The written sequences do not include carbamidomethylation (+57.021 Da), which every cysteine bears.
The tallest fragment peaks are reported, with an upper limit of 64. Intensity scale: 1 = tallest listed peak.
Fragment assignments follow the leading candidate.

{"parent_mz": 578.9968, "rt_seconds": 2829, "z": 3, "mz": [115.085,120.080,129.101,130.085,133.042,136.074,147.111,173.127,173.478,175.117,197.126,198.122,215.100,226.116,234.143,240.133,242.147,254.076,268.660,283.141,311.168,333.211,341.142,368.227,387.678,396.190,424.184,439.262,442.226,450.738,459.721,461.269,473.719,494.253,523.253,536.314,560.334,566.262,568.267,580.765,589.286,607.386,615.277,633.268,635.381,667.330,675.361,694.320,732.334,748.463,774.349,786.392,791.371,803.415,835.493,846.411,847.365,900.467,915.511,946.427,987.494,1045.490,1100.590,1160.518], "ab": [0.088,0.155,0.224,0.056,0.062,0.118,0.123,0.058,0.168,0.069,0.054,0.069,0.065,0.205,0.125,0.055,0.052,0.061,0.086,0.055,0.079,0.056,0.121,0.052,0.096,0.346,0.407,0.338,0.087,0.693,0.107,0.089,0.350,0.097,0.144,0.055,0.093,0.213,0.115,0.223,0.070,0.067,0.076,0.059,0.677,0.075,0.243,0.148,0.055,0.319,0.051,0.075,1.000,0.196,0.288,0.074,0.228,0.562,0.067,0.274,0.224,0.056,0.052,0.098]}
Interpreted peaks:
- 129.101: y(1)-18
- 130.085: y(1)-17
- 147.111: y(1)
- 197.126: internal PV
- 198.122: internal PQ-28
- 215.100: internal DV
- 226.116: internal PQ
- 234.143: y(2)
- 240.133: internal PAA
- 268.660: b(6)^2
- 311.168: internal PAAA
- 333.211: y(3)
- 341.142: internal PQD
- 368.227: b(4)
- 439.262: b(5)
- 442.226: y(8)-17^2
- 450.738: y(8)^2
- 461.269: y(4)
- 494.253: y(9)^2
- 536.314: b(6)
- 560.334: y(5)
- 568.267: internal PQDVQ
- 607.386: a(7)
- 635.381: b(7)
- 667.330: internal PQDVQV
- 675.361: y(6)
- 748.463: b(8)
- 786.392: y(7)-17
- 803.415: y(7)
- 835.493: b(9)
- 900.467: y(8)
- 915.511: b(10)-17
- 987.494: y(9)
- 1100.590: y(10)
Proposed peptide: KPAAAPVLSPQDVQVSK [0.99]
Formula: C77H131N21O24 | Precursor error: +0.6 ppm | Cleavages seen: 13 of 16 | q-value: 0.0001 | Protein match: Cytochrome b-c1 complex subunit mitochondrial-like protein (ROHU_028871, A0A498M3I4) | Residues: 32-48 | Protein's organism: Labeo rohita | Observed mass: 1733.969 Da | Residues the ladder does not order: K1-A4

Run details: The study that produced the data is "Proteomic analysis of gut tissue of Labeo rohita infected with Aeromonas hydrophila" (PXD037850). Sample source (organism): Labeo rohita. Sample details: material: intestine tissue; treatment: vehicle (PBS injection); time: 48 hours post infection. Proteolytic enzyme: trypsin. Mass spectrometer: Orbitrap Fusion. Fragmentation method: HCD.